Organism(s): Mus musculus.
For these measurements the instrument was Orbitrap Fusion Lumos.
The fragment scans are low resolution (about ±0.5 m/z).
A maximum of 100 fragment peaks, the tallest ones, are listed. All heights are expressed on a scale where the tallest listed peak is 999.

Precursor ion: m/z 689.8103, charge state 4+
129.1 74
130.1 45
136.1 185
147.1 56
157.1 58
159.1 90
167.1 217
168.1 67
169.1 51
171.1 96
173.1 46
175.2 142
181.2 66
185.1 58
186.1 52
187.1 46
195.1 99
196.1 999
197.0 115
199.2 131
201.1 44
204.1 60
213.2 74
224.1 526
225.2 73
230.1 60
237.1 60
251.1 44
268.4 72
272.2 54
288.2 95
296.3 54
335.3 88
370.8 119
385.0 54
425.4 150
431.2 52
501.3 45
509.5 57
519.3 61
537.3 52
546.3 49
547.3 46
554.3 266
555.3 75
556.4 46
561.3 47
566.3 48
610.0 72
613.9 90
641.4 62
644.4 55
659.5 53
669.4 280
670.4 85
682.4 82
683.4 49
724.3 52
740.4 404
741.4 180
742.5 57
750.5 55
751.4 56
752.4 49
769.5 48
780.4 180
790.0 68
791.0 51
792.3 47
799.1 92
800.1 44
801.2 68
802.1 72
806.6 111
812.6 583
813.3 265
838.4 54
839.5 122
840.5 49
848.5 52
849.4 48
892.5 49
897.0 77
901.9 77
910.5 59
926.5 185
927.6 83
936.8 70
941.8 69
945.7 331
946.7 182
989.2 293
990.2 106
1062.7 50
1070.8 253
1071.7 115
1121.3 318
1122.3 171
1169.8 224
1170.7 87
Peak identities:
* 136.1 = imm Y
* 157.1 = y1-H2O
* 175.2 = y1
* 224.1 = b3-H3PO4
* 288.2 = y2
* 335.3 = y5 2+
* 370.8 = y6 2+
* 425.4 = y3
* 519.3 = b6-H3PO4
* 537.3 = y4-NH3
* 554.3 = y4
* 555.3 = y4 isotope
* 669.4 = y5
* 670.4 = y5 isotope
* 682.4 = b7-H3PO4
* 740.4 = y6
* 741.4 = y6 isotope
* 780.4 = b7 or y20 3+
* 812.6 = y21 3+
* 839.5 = y7
* 840.5 = y7 isotope
* 897.0 = y15 2+
* 910.5 = b17-H3PO4 2+
* 926.5 = y8
* 927.6 = y8 isotope
* 945.7 = y16 2+
* 989.2 = y17 2+
* 1070.8 = y18 2+
* 1121.3 = y19 2+
* 1169.8 = y20 2+
Peptide call: GS[+79.9663]PPPTYSPSMRPTYMSVADEHLR, probability 0.98
Mods: phosphorylation on S2
Calculated mass: 2755.2135 Da
Intensity explained: 48%
From protein: Protein tweety homolog 2 (Ttyh2, Q3TH73)
Location: 503-526
Protein's organism: Mus musculus
Precursor neutral mass: 2755.212 Da
Order not shown by the fragments: G1-P3, S10-M16